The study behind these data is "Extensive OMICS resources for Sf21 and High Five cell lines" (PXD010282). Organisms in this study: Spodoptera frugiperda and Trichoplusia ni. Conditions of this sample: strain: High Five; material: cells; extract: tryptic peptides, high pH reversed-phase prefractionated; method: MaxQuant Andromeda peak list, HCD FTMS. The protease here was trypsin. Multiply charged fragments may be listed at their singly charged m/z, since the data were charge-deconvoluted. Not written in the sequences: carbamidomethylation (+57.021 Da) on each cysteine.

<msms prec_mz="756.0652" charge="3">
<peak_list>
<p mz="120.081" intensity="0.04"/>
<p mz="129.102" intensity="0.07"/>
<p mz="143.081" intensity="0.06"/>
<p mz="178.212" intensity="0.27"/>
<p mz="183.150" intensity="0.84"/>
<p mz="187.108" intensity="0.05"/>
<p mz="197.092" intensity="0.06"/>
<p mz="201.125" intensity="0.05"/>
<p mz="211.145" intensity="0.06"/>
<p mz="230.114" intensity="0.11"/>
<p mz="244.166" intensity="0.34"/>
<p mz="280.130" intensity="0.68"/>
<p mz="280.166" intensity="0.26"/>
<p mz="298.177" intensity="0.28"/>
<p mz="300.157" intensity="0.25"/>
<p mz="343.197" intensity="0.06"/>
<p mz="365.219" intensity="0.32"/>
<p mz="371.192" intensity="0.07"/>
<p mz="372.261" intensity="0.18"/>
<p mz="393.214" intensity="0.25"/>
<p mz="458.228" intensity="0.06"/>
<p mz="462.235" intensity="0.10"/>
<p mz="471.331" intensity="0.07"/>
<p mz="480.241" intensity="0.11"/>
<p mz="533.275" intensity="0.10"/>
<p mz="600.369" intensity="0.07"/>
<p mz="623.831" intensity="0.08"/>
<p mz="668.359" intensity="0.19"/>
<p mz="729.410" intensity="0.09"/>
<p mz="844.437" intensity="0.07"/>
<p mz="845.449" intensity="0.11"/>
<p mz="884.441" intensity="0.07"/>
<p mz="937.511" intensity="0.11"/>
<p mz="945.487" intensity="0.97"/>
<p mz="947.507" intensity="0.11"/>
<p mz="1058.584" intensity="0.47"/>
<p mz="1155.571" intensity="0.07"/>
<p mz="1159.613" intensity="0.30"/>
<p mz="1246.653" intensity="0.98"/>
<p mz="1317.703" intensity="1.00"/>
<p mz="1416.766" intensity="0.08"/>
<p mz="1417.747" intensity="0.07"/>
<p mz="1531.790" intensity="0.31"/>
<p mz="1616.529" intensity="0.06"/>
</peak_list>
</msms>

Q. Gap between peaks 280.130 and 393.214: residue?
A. Subtraction gives 113.084, which matches the residue mass of leucine or isoleucine (L/I) (113.084).

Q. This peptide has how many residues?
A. Number of residues: 22.

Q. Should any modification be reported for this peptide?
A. Yes, this peptide has cyclisation to pyroglutamate on the N-terminus.

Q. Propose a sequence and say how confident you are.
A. {"(pyro)-QAPISAALDVASTITDEEVKPK": "99%"}

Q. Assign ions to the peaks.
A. y1-H2O at 129.102 | AA internal at 143.081 | PI-CO internal at 183.150 | IS internal at 201.125 | PI internal at 211.145 | SAA internal at 230.114 | y2 at 244.166 | b3 at 280.130 | PIS-H2O internal at 280.166 | PIS internal at 298.177 | ALD internal at 300.157 | ISAA internal at 343.197 | a4 at 365.219 | AALD internal at 371.192 | y3 at 372.261 | b4 at 393.214 | b5-H2O at 462.235 | y4 at 471.331 | b5 at 480.241 | b6-H2O at 533.275 | y5 at 600.369 | y11 2+ at 623.831 | y6 at 729.410 | y7 at 844.437 | y8 at 945.487 | y9 at 1058.584 | y10 at 1159.613 | y11 at 1246.653 | y12 at 1317.703 | y13 at 1416.766 | y14 at 1531.790

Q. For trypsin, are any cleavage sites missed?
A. Missed cleavages: none.

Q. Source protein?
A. Uncharacterized protein LOC118262618 (LOC118262618, A0A9R0CUS7, Spodoptera frugiperda), residues 211 to 232; the same sequence is also encoded elsewhere (other genes: 2).

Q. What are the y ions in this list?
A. y2, y3, y4, y5, y6, y7, y8, y9, y10, y11, y12, y13 and y14.